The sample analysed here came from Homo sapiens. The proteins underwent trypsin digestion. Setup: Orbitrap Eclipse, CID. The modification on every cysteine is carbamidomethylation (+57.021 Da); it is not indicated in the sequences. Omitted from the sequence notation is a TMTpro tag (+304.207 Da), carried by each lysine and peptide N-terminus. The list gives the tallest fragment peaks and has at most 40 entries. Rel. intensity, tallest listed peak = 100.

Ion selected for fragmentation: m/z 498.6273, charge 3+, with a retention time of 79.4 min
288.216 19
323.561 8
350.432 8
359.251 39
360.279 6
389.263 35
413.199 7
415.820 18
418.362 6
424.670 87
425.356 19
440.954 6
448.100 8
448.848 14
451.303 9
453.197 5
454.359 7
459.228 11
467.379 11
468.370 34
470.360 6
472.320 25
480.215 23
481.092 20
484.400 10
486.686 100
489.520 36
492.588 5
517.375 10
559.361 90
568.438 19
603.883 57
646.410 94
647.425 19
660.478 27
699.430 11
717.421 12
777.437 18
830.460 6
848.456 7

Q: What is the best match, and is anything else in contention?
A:
* LVEMASSLAIR (0.99)

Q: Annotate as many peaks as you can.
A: y3 = 359.251 | y4 = 472.320 | b2 = 517.375 | y5 = 559.361 | b3 = 646.410 | y7-H2O = 699.430 | y7 = 717.421 | b4 = 777.437 | b5-H2O = 830.460 | b5 = 848.456

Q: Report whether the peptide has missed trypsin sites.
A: No missed cleavages.

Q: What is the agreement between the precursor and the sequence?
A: Calculated m/z: 498.6275; error: -0.5 ppm.